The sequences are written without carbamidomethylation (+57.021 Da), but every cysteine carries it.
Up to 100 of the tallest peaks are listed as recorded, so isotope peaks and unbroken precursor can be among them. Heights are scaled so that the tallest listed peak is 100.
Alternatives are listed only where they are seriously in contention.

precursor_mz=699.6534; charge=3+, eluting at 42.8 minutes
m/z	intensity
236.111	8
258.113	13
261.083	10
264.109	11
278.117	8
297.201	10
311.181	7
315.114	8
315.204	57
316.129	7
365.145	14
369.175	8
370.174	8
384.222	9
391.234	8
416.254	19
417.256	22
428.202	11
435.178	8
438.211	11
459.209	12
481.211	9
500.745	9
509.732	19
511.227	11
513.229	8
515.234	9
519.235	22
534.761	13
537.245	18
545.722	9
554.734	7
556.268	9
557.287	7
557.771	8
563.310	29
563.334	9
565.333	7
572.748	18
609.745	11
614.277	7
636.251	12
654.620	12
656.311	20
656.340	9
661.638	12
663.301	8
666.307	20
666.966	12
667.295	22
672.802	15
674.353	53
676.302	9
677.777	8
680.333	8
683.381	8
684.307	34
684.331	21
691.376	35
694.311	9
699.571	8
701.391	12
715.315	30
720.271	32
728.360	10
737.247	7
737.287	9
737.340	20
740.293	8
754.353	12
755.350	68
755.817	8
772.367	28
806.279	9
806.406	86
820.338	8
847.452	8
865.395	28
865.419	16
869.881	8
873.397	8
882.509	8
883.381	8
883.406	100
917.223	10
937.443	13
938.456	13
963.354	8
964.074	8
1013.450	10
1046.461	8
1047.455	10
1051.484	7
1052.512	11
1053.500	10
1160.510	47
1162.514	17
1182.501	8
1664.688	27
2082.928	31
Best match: EGAAHAFAQYNMDQFTPAK [99%]
Formula: C93H133N25O29S
Theoretical neutral mass: 2095.9422 Da
Precursor error: -1.8 ppm
Explained intensity: 48%
Cleavages seen: 12 of 18
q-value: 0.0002
Observed mass: 2095.938 Da
Residues the ladder does not order: E1-A3, A4-A6, P17-K19
Fragment assignments: 315.204 -> y3 +PAK; 416.254 -> y4 +T; 563.310 -> y5 +F; 691.376 -> y6 +Q; 806.406 -> y7 +D; 937.443 -> y8 +M; 1051.484 -> y9 +N; 258.113 -> b3 +EGA; 537.245 -> b6 +AHA; 684.307 -> b7 +F; 755.350 -> b8 +A; 883.406 -> b9 +Q; 1046.461 -> b10 +Y; 1160.510 -> b11 +N; 674.353 -> y6-NH3; 663.301 -> y11-NH3++; 519.235 -> b6-H2O; 666.307 -> b7-H2O; 737.340 -> b8-H2O; 369.175 -> b8-H2O++; 865.395 -> b9-H2O; 515.234 -> b10-NH3++; 1664.688 -> b15-NH3; 883.381 -> b16-NH3++; 656.311 -> a7; 1047.455 -> b10 iso1

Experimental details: The digest was prepared with trypsin. The instrument was timsTOF Pro.